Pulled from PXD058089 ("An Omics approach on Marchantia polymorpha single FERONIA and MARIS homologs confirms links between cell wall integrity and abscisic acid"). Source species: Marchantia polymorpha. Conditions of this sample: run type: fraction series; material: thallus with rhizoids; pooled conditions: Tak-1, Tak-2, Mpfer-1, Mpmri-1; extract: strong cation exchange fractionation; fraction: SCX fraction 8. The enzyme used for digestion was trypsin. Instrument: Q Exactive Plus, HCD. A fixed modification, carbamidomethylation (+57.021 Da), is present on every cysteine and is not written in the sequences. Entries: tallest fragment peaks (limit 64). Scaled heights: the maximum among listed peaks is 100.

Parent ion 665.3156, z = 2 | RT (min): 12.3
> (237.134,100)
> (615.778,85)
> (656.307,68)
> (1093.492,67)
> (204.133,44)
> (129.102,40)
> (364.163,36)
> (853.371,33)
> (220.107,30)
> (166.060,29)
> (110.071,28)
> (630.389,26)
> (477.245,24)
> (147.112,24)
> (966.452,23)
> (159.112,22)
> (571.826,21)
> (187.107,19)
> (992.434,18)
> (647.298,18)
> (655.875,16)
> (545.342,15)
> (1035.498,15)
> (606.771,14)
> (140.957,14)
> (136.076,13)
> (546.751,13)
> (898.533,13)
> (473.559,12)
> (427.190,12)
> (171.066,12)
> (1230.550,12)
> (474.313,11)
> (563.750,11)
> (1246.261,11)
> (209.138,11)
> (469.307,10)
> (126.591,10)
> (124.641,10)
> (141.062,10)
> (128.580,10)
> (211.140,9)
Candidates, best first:
#1 VHTERDDLCGK (0.99)
Monoisotopic mass: 1328.6143 Da; Precursor error: +1.8 ppm; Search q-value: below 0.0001; Protein match: MD-2-related lipid-recognition domain-containing protein (AXG93_2381s1300, A0A176VNE0); Organism: Marchantia polymorpha; Precursor neutral mass: 1328.617 Da; Order not shown by the fragments: E4-D7
Labelled peaks:
> (237.134,100) = b2
> (615.778,85) = y10++
> (656.307,68) = precursor-H2O++
> (1093.492,67) = y9
> (204.133,44) = y2
> (129.102,40) = y1-H2O
> (364.163,36) = y3
> (853.371,33) = b7
> (220.107,30) = ?
> (166.060,29) = ?
> (110.071,28) = imm H
> (630.389,26) = ?
> (477.245,24) = y4
> (147.112,24) = y1
> (966.452,23) = b8
> (159.112,22) = ?
> (571.826,21) = ?
> (187.107,19) = y2-NH3
> (992.434,18) = y8
> (647.298,18) = ?
> (655.875,16) = ?
> (545.342,15) = ?
> (1035.498,15) = ?
> (606.771,14) = y10-H2O++
> (140.957,14) = ?
> (136.076,13) = ?
> (546.751,13) = ?
> (898.533,13) = ?
> (473.559,12) = ?
> (427.190,12) = b7++
> (171.066,12) = ?
> (1230.550,12) = y10
> (474.313,11) = ?
> (563.750,11) = b9++
> (1246.261,11) = ?
> (209.138,11) = a2
> (469.307,10) = ?
> (126.591,10) = ?
> (124.641,10) = ?
> (141.062,10) = ?
> (128.580,10) = ?
> (211.140,9) = ?